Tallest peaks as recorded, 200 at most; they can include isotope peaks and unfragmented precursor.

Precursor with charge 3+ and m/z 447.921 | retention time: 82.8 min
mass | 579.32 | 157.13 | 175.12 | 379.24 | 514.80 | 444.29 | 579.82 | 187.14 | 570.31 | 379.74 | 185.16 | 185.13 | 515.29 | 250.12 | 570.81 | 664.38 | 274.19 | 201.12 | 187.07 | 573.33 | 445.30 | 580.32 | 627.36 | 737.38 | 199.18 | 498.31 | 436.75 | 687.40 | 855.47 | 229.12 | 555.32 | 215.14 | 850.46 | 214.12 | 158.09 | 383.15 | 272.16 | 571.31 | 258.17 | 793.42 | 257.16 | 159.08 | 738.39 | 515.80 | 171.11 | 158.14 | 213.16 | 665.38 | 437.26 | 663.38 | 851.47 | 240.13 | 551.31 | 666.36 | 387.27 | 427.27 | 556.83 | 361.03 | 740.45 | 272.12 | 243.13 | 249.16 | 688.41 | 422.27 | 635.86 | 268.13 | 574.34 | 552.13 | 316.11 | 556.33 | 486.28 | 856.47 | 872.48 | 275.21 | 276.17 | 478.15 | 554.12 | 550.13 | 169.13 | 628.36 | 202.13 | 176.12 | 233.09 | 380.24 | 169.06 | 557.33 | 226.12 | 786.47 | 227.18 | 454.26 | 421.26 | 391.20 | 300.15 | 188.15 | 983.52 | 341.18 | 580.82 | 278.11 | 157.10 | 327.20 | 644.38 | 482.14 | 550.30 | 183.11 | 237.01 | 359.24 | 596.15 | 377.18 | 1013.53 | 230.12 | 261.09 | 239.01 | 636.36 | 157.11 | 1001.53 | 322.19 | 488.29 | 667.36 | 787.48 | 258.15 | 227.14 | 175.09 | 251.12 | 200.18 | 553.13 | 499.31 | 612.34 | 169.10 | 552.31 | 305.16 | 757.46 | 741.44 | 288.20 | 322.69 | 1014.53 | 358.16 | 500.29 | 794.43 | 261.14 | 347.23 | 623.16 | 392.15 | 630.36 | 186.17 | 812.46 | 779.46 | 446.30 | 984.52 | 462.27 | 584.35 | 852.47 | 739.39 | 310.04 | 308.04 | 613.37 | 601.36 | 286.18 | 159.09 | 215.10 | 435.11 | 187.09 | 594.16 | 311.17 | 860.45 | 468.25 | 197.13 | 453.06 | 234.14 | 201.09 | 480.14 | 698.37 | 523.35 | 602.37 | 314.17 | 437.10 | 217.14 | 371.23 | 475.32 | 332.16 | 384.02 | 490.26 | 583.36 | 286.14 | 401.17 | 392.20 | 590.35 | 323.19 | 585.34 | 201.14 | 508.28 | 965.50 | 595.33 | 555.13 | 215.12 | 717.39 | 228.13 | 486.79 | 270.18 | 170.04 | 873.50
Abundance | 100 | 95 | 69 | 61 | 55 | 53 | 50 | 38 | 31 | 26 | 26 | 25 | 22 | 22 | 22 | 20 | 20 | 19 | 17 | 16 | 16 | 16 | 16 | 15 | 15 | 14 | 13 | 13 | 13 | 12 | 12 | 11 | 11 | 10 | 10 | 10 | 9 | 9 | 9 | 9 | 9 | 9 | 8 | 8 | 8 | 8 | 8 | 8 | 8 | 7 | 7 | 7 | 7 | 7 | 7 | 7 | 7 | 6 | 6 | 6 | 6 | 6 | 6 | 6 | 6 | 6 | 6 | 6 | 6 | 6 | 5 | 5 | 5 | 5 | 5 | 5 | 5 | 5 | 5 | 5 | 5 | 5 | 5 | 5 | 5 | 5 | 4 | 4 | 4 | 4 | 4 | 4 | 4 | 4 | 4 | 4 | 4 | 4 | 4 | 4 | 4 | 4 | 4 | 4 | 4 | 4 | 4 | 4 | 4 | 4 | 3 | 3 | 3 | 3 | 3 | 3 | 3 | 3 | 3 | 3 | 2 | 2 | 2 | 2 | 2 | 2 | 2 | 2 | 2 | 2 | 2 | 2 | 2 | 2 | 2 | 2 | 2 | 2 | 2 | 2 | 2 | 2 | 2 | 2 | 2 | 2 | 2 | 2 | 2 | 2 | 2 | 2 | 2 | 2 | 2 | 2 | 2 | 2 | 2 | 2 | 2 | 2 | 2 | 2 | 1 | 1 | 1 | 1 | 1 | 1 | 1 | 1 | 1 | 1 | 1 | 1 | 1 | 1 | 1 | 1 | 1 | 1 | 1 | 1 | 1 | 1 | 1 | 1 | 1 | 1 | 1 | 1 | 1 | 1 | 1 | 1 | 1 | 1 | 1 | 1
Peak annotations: 175.12 y1 +R, 258.17 y4++ +ALR, 644.38 y5 +E, 322.69 y5++, 757.46 y6 +L, 379.24 y6++, 872.48 y7 +D, 436.75 y7++, 486.28 y8++ +V, 514.80 y9++ +G, 579.32 y10++ +E, 635.86 y11++ +I, 185.13 b2 +AI, 314.17 b3 +E, 698.37 b7, 157.11 y1-H2O, 158.09 y1-NH3, 427.27 y3-NH3, 498.31 y4-NH3, 627.36 y5-NH3, 740.45 y6-NH3, 855.47 y7-NH3, 570.31 y10-H2O++, 157.13 a2, 286.18 a3, 157.10 internal GV, 159.08 internal EG-CO, 169.06 internal EG-H2O, 187.07 internal EG, 201.09 internal EA, 201.12 internal DL-CO, 215.10 internal VD, 215.14 internal IE-CO, 229.12 internal DL, 243.13 internal IE, 268.13 internal EGV-H2O, 272.12 internal GVD, 286.14 internal EGV, 300.15 internal IEG, 358.16 internal DLE, 401.17 internal EGVD, 158.14 a2 13C, 176.12 y1 13C, 202.13 internal DL-CO 13C, 230.12 internal DL 13C, 323.19 y5++ 13C, 379.74 y6++ 13C, 380.24 y6++ 13C2, 437.26 y7++ 13C, 486.79 y8++ 13C, 499.31 y4-NH3 13C, 570.81 y10-H2O++ 13C, 571.31 y10-H2O++ 13C2, 579.82 y10++ 13C, 580.32 y10++ 13C2, 580.82 y10++ 13C3, 628.36 y5-NH3 13C, 636.36 y11++ 13C, 741.44 y6-NH3 13C, 856.47 y7-NH3 13C
Possible sequences:
* AIEGVDLEALRR - almost certain
PTMs: none
Formula: C57H100N18O19
Share of listed intensity explained: 53%
Organism: Ruegeria pomeroyi
Precursor neutral mass: 1340.741 Da
Probable second peptide in the scan: IVNYLADEFKK [z=3] - 213.16 b2, 275.21 y2, 327.20 b3, 490.26 b4, 737.38 y6, 850.46 y7, 1013.53 y8

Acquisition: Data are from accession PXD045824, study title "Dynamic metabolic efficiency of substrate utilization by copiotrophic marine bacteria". Species in the dataset: Alteromonas macleodii and Ruegeria pomeroyi DSS-3. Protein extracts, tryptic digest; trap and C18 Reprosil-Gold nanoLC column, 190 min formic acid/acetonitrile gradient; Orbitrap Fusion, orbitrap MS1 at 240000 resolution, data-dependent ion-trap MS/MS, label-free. The sample: strain: DSS-3; material: cells; medium: acetate. The protease here was trypsin. Note that the instrument was Orbitrap Fusion.